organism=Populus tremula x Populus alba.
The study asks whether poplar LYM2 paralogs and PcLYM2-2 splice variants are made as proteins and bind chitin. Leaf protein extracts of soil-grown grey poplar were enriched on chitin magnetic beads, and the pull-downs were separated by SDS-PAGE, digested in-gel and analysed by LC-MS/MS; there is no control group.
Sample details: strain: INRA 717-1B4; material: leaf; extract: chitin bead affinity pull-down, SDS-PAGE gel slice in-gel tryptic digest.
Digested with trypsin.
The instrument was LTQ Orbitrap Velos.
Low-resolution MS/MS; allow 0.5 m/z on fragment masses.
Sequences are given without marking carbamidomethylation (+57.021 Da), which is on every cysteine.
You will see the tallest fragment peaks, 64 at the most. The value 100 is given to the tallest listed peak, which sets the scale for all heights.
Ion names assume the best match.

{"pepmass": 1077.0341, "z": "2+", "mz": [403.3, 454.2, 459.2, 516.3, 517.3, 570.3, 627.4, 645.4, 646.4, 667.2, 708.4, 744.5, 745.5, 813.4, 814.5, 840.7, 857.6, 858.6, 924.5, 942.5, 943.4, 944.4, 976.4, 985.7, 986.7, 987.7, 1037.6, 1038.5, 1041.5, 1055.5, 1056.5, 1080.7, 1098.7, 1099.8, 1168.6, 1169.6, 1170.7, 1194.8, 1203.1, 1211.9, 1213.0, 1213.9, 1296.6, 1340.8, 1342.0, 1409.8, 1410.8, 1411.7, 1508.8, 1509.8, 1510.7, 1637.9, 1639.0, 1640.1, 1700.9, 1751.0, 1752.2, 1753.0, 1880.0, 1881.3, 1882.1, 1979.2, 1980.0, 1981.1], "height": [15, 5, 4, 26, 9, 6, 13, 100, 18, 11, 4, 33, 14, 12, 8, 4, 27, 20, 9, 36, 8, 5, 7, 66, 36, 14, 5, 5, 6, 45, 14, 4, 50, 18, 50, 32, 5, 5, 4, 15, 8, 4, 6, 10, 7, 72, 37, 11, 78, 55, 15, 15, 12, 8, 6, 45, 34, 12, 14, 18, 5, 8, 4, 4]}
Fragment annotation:
* 645.4 = y5
* 1508.8 = b13
* 1409.8 = b12
* 985.7 = y8
* 1509.8 = b13 isotope
* 1098.7 = y9
* 1168.6 = b10
* 1751.0 = b15
* 1055.5 = b9
* 1410.8 = b12 isotope
* 986.7 = y8 isotope
* 942.5 = b8
* 1752.2 = b15 isotope
* 744.5 = y6
* 1169.6 = b10 isotope
* 857.6 = y7
* 516.3 = y4
* 1099.8 = y9 isotope
* 646.4 = y5 isotope
* 1637.9 = b14
* 1211.9 = y10
* 403.3 = y3
* 1880.0 = b16
* 745.5 = y6 isotope
* 1056.5 = b9 isotope
* 627.4 = y5-18
* 1639.0 = b14 isotope
* 813.4 = b7
* 667.2 = b6-17
* 1340.8 = y11
* 517.3 = y4 isotope
* 924.5 = b8-18
* 1213.0 = y10 isotope
* 943.4 = b8 isotope
* 1979.2 = b17
* 1342.0 = y11 isotope
* 1296.6 = b11
* 1037.6 = b9-18
* 454.2 = b4
* 1194.8 = y10-17
* 1080.7 = y9-18
* 1980.0 = b17 isotope
* 840.7 = y7-17
Peptide call: (-17.03)-QDQVDDEELLQLVELEVR, firm, 99%
PTMs: cyclisation to pyroglutamate on the N-terminus
Formula: C92H149N23O36
Calculated mass: 2152.0536 Da
Error: +0.0 ppm
Bond coverage: 12 of 17
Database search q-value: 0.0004